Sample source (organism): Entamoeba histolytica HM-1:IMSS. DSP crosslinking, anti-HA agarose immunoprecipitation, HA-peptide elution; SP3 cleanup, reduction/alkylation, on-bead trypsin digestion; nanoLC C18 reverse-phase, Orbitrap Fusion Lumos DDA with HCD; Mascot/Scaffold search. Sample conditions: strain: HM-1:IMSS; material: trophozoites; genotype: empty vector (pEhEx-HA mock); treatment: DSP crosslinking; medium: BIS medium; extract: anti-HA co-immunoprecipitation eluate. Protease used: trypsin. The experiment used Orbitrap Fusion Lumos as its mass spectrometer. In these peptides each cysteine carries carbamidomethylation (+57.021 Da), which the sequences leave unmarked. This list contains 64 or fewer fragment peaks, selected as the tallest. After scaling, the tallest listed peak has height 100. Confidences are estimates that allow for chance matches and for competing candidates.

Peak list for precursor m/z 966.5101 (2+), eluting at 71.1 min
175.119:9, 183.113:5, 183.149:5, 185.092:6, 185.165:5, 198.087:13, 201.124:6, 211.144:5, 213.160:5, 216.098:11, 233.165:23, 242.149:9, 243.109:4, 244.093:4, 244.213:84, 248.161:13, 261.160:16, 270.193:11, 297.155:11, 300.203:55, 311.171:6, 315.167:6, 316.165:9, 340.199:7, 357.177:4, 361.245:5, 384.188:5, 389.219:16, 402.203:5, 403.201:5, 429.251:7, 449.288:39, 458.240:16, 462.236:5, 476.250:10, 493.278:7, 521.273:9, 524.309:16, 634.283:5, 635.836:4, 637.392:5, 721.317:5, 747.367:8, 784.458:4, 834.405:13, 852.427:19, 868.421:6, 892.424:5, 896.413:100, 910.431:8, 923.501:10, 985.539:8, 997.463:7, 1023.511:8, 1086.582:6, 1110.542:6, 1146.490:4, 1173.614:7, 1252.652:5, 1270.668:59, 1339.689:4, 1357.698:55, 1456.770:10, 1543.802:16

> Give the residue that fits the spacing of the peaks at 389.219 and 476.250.
Gap of 87.031 observed, consistent with residue mass 87.032 for serine (S).

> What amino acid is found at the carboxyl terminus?
Lysine [K].

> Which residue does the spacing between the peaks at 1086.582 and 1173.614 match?
Taking the difference yields 87.032, in agreement with serine (S), residue mass 87.032.

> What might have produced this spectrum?
* FLQSVSPSTGGSFIYITK, probability 99%

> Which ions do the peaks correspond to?
- y12, 1270.668
- y13, 1357.698
- a2, 233.165
- b4-H2O, 458.240
- y15, 1543.802
- b3, 389.219
- y4, 524.309
- b2, 261.160
- TGG-H2O internal, 198.087
- y2, 248.161
- QSV-H2O internal, 297.155
- TGG internal, 216.098
- b4, 476.250
- y14, 1456.770
- y9, 985.539
- y11, 1173.614
- QSV internal, 315.167
- y10, 1086.582
- y5, 637.392
- y12-H2O, 1252.652
- y3, 361.245
- y12(2+), 635.836
- y13-H2O, 1339.689
- y6, 784.458